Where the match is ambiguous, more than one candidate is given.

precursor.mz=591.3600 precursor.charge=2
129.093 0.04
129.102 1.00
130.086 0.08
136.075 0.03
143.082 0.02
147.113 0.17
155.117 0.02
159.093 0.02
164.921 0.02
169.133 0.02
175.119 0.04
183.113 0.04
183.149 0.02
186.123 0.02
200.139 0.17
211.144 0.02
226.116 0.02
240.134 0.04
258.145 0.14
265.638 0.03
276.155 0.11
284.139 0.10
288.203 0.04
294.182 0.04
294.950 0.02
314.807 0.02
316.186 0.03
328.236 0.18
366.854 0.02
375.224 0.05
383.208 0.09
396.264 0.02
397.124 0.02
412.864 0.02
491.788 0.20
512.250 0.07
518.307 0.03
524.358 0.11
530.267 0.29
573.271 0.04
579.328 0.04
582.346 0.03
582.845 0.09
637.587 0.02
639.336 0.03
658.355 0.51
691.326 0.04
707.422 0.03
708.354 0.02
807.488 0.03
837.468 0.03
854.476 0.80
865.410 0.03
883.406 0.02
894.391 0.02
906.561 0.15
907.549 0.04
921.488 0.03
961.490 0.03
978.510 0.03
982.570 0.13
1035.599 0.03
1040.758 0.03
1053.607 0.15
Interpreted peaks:
y1 +K: 147.113
y2 +E: 276.155
y3 +V: 375.224
y5 +PW: 658.355
y7 +PV: 854.476
y8 +K: 982.570
y8(2+): 491.788
y9 +A: 1053.607
b2 +KA: 200.139
b3 +K: 328.236
b5 +PV: 524.358
b7 +PW: 807.488
b8 +V: 906.561
b9 +E: 1035.599
b9(2+): 518.307
y1-18: 129.102
y1-17: 130.086
y2-18: 258.145
b2-17: 183.113
precursor-18(2+): 582.346
precursor-17(2+): 582.845
int(PW): 284.139
int(PVP): 294.182
int(VPW): 383.208
int(PWVE): 512.250
int(PVPWV): 579.328
imm W: 159.093
Interpretation: KAKPVPWVEK [very high, 99%]
Chemical formula: C57H92N14O13 | Mass error: +7.3 ppm | Explained intensity: 78% | Bonds covered: 7 of 9 | Protein: Replication factor C subunit 4 (RFC4, P35249) | Location: 34-43 | Protein's organism: Homo sapiens | Precursor neutral mass: 1180.705 Da

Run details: Sample source (organism): Homo sapiens. Digested with trypsin. These are HCD spectra.